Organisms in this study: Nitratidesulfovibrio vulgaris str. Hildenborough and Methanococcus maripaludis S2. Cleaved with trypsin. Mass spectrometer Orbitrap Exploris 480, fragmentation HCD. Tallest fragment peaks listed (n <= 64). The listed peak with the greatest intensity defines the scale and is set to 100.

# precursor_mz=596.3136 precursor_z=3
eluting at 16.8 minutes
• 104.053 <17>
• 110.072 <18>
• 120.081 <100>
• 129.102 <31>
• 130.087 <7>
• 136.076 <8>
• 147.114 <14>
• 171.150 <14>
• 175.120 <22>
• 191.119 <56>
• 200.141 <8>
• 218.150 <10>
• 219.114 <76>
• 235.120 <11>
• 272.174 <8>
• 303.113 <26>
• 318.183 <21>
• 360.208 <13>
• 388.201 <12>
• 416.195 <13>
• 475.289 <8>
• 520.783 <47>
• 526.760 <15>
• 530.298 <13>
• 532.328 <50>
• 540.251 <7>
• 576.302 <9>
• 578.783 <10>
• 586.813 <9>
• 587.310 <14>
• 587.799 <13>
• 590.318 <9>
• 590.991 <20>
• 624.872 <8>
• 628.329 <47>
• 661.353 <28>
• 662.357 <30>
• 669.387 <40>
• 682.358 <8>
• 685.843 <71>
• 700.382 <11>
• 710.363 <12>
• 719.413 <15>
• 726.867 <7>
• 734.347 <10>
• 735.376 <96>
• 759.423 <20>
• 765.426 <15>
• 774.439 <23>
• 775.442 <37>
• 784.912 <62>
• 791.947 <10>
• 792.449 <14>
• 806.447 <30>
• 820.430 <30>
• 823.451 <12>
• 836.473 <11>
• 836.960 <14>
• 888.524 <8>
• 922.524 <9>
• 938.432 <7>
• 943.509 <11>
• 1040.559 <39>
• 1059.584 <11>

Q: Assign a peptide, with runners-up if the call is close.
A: FAVVDSQPHHHPLFR 99%

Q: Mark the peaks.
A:
- imm F, 120.081
- y12++, 735.376
- b2, 219.114
- y11++, 685.843
- y13++, 784.912
- a2, 191.119
- y4, 532.328
- y8++, 520.783
- y10++, 628.329
- y5, 669.387
- y8, 1040.559
- y6, 806.447
- y14++, 820.430
- y1, 175.120
- b3, 318.183
- imm H, 110.072
- int(PH), 235.120
- y7, 943.509
- y9-NH3++, 576.302
- y12-NH3++, 726.867

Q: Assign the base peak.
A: Ion: imm F. m/z: 120.081. Corresponds to the immonium ion of phenylalanine.

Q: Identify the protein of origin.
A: DHH family protein (DVU_0456, Q72EW2, Nitratidesulfovibrio vulgaris), residues 90 to 104.